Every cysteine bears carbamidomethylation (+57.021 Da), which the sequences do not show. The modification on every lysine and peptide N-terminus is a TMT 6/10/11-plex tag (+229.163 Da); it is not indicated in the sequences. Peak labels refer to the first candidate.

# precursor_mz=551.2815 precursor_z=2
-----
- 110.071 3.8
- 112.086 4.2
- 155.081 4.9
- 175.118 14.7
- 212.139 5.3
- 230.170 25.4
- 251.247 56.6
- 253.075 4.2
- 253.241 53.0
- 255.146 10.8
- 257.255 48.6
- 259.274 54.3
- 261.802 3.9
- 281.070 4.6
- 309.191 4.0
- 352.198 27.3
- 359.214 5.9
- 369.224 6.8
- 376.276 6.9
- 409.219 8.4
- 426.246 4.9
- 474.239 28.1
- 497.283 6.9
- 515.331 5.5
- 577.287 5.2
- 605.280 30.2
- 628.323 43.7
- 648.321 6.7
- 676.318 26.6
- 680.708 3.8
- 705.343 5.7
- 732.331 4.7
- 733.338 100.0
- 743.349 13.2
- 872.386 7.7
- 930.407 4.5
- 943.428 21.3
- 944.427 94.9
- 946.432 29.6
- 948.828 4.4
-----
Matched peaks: 175.118 = y1 | 369.224 = y3 | 426.246 = y4 | 497.283 = y5 | 628.323 = y6 | 743.349 = y7 | 359.214 = b1 | 474.239 = b2 | 605.280 = b3 | 676.318 = b4 | 733.338 = b5 | 255.146 = y2-NH3 | 352.198 = y3-NH3 | 409.219 = y4-NH3 | 577.287 = a3 | 648.321 = a4 | 705.343 = a5 | 155.081 = internal-GP | 112.086 = imm(R-NH3) | 230.170 = tag ion
Interpretation: EDMAGPPR (prob. 99%)
Monoisotopic mass: 1100.5487 Da
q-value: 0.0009
Precursor neutral mass: 1100.548 Da

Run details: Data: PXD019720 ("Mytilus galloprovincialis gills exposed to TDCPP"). Derived from Mytilus galloprovincialis. Experimental condition: run type: fraction series; material: gills; mixed conditions: control, solvent control (acetone) and TDCPP 10 µg/L at 7 and 28 days; extract: high pH reversed-phase peptide fraction; fraction: fraction 1. Digestion protease: trypsin. MS used: LTQ Orbitrap Elite.